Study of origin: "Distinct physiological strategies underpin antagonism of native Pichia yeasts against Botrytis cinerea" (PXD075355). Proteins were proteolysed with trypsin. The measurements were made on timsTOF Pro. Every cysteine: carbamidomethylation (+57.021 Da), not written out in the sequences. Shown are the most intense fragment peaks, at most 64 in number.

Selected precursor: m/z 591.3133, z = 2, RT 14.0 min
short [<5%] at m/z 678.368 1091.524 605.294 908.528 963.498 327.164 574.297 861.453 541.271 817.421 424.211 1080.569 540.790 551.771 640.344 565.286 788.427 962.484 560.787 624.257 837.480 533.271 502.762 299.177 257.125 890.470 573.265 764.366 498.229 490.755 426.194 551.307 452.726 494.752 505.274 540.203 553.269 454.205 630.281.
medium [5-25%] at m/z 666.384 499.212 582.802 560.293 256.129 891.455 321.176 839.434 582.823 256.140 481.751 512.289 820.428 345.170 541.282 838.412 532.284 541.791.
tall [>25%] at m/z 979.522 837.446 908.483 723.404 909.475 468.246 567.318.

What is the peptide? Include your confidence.
TTAANGVVFSSK (confidence 0.99)

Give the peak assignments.
256.129 is b3-H2O | 257.125 is int AAN | 321.176 is y3 | 327.164 is b4-H2O | 468.246 is y4 | 481.751 is y10-NH3^2 | 498.229 is b6-H2O | 499.212 is b6-NH3 | 540.790 is y11^2 | 567.318 is y5 | 582.802 is p-NH3^2 | 666.384 is y6 | 723.404 is y7 | 820.428 is y8-NH3 | 837.446 is y8 | 861.453 is b9 | 890.470 is y9-H2O | 891.455 is y9-NH3 | 908.483 is y9 | 979.522 is y10 | 1080.569 is y11

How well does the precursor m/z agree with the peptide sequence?
Calculation gives m/z 591.3117, hence an error of +2.7 ppm.